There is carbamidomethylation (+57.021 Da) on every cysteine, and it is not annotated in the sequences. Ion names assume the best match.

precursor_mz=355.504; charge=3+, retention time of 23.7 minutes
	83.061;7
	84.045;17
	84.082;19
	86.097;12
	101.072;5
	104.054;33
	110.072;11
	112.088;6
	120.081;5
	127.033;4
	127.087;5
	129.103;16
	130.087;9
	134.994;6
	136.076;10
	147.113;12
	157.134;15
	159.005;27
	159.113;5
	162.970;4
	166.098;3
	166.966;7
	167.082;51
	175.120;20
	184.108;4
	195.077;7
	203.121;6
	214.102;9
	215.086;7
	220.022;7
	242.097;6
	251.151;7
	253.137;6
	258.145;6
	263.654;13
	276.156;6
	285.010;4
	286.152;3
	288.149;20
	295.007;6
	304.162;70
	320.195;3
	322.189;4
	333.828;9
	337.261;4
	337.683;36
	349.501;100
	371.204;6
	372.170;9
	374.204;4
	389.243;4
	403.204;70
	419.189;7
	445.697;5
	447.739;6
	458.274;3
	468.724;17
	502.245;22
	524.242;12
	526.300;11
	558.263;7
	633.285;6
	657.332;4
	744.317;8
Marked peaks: y1 +R at 175.120; y2 +E at 304.162; y3 +D at 419.189; y4 2+ +R at 288.149; y5 2+ +V at 337.683; y6 2+ +M at 403.204; y7 2+ +M at 468.724; b7 2+ at 445.697; y2-H2O at 286.152; y4-NH3 at 558.263; y5-NH3 at 657.332; b2-H2O at 242.097; b6-NH3 at 744.317; b6-H2O 2+ at 372.170; a1 at 101.072; parent-H2O 3+ at 349.501; internal VRD at 371.204; internal MVRD at 502.245; imm. E-H2O at 84.045; imm. M at 104.054; imm. R-NH3 at 112.088
Sequences that fit:
* QMMVRDER | 99%
Modifications: none; Molecular formula: C41H73N15O14S2; Bonds covered: 7 of 7; Organism: Mus musculus; Measured neutral mass: 1063.490 Da; Stretches of unproven order: none

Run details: Material from Mus musculus was analysed. Sample conditions: material: primary hepatocytes; genotype: liver-specific Cluh knockout. The sample was digested using trypsin. Fragment spectra were generated by HCD and measured on Q Exactive.